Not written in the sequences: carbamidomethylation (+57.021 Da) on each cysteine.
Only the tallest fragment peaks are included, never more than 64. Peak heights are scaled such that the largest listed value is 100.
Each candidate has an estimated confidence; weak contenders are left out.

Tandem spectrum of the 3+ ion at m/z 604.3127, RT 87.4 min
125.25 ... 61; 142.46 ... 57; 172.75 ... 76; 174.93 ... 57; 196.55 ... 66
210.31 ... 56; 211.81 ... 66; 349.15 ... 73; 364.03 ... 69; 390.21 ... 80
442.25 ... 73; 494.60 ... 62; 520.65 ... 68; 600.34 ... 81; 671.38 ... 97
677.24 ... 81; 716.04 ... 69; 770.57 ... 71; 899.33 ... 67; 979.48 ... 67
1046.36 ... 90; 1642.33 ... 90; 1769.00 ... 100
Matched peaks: y4 390.21; y6 600.34; y7 671.38
Call: KYNIFCNTVAPLAGSR [60%]
Neutral mass: 1809.916 Da

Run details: The sample comes from Sparus aurata. Experimental condition: material: liver; trial: net handling; time: 45 days. Protease for the digest: trypsin. Instrument = Q Exactive.